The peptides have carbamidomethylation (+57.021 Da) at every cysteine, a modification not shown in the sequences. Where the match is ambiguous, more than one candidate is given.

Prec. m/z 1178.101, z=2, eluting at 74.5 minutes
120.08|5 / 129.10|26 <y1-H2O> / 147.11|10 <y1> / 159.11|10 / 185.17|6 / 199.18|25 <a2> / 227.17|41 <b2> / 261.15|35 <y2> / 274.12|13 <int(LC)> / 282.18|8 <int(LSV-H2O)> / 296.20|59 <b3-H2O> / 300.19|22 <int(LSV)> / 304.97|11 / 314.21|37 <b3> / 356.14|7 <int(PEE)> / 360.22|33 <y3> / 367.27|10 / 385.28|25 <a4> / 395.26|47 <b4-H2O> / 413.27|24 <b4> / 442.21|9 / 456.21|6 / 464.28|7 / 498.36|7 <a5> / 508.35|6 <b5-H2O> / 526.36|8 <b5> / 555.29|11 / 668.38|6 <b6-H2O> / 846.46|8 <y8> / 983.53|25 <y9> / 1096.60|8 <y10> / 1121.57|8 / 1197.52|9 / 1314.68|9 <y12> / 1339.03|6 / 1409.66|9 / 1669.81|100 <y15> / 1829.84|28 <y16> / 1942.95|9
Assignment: LLSVLCPEESMIHSSAQIVNK
Conf.: 99%
Matched intensity: 84%; Bonds covered: 12 of 20; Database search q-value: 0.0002; Source protein: Translation initiation factor eIF2B subunit gamma (Eif2b3, B1AUN2); Species: Mus musculus; Observed mass: 2354.187 Da; Order not fixed by the main ion series: P7-E9, S10-M11, S14-I18

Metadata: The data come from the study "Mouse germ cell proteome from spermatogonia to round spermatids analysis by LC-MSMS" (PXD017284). This sample is of Mus musculus origin. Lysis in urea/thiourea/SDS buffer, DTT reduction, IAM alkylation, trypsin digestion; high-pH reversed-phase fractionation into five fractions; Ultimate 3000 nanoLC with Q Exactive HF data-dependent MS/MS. The sample: material: male germ cells; fraction: fraction 4. The peptides come from proteins digested with trypsin. Fragmentation by HCD; spectra measured on Q Exactive HF.